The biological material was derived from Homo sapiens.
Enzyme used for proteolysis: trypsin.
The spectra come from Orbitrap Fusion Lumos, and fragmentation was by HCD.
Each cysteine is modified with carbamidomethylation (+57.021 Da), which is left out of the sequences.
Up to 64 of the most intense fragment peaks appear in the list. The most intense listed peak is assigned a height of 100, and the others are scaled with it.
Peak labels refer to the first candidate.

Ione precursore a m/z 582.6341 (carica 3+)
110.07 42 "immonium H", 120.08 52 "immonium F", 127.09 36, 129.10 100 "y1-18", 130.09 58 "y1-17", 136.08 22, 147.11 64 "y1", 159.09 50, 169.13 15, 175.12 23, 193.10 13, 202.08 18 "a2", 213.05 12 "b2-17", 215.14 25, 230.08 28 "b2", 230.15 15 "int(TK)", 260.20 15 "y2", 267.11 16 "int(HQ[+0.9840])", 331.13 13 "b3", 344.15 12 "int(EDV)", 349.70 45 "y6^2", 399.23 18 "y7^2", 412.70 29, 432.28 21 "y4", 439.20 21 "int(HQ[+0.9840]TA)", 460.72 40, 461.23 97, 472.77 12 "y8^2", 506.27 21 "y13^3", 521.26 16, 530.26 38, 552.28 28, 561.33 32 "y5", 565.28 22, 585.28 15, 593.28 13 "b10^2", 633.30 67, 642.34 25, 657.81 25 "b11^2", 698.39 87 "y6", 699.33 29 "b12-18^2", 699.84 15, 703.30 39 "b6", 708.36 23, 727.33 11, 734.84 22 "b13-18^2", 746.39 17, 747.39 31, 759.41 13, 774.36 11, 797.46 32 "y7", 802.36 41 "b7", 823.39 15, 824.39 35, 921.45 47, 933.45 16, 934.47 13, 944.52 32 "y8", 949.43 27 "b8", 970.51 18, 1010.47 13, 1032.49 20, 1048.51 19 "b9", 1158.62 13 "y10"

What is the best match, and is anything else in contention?
NDTKEDVFVHQ[+0.9840]TAIK (0.99)